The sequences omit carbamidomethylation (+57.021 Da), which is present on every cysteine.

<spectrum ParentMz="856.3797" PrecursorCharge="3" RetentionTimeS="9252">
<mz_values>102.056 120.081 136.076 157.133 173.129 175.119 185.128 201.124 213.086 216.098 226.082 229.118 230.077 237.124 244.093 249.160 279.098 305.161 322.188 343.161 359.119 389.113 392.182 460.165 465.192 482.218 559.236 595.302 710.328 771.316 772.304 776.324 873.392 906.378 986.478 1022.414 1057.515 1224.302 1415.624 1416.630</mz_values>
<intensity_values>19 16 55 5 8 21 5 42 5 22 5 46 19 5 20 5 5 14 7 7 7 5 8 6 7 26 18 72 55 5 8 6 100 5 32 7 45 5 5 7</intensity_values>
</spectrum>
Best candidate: VENTDETYSIDNEALYDICFR
Estimated probability: 99%
PTMs: only the fixed ones
Formula: C110H163N27O42S
Monoisotopic mass: 2566.1170 Da
Precursor error: +0.1 ppm
Cleavages seen: 12 of 20
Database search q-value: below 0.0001
Protein match: Tubulin beta-2A chain (TUBB2A, Q13885)
Precursor neutral mass: 2566.117 Da
Peptide ends: one end was not made by the enzyme
Order taken from the database: V1-E2, T4-D5, E6-I10, D11-E13
Marked peaks: 873.392 [y6], 595.302 [y4], 710.328 [y5], 136.076 [Imm-Y], 229.118 [b2], 1057.515 [y8], 201.124 [a2], 986.478 [y7], 482.218 [y3], 216.098 [int. NT], 175.119 [y1], 244.093 [int. EN], 102.056 [Imm-E], 230.077 [int. DN], 559.236 [b5], 120.081 [Imm-F], 305.161 [y2-NH3], 772.304 [b7-NH3], 392.182 [int. LYD], 343.161 [b3], 322.188 [y2], 1416.630 [y11 isotope], 359.119 [int. DNE], 465.192 [y3-NH3], 460.165 [int. ENTD], 279.098 [int. YD], 1415.624 [y11], 157.133 [int. AL-CO], 226.082 [int. EN-H2O], 185.128 [int. AL], 771.316 [b7-H2O]

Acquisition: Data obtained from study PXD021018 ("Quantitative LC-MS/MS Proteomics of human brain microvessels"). The sample originates from Homo sapiens. Label-free quantitative proteomics of microvessels isolated from human brain samples to measure drug-metabolizing enzymes, transporters and other proteins for use in physiologically based pharmacokinetic models. The samples are individual donor brains. Sample conditions: material: brain microvessels; extract: tryptic peptides (FASP). Digestion enzyme: trypsin. Precursors were fragmented using HCD; instrument: Q Exactive HF.